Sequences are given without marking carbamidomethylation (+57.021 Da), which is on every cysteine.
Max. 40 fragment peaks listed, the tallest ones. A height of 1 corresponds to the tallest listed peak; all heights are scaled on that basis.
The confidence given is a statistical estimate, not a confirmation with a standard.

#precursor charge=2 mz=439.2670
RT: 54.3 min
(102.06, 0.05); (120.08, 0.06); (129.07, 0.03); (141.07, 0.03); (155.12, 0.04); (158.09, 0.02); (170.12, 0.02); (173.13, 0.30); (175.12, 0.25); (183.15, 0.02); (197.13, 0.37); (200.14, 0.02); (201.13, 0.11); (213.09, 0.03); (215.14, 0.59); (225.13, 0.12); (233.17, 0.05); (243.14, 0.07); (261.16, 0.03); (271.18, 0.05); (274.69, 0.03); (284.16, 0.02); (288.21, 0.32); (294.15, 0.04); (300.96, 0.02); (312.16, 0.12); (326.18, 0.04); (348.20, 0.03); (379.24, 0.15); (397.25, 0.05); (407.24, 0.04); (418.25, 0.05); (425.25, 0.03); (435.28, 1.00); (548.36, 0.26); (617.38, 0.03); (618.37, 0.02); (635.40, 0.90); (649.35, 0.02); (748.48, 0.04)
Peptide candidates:
  ELSLFLR (prob. 98%)
PTMs: none | Monoisotopic mass: 876.5069 Da | Bond coverage: 6 of 6 | Precursor neutral mass: 876.519 Da
Assigned peaks: y_1 at 175.12 | y_2 at 288.21 | y_3 at 435.28 | y_4 at 548.36 | y_4²⁺ at 274.69 | y_5 at 635.40 | y_6 at 748.48 | b_2 at 243.14 | y_1-NH3 at 158.09 | y_2-NH3 at 271.18 | y_3-NH3 at 418.25 | y_5-H2O at 617.38 | y_5-NH3 at 618.37 | b_2-H2O at 225.13 | b_3-H2O at 312.16 | b_4-H2O at 425.25 | a_1 at 102.06 | a_2 at 215.14 | int. LS-CO at 173.13 | int. LS at 201.13 | int. LF-CO at 233.17 | int. LF at 261.16 | int. SLF at 348.20 | immonium F at 120.08

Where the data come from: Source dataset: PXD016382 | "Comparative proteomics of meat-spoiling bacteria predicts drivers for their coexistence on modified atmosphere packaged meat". Cleavage enzyme: trypsin. Acquisition details: instrument Q Exactive HF-X, fragmentation HCD.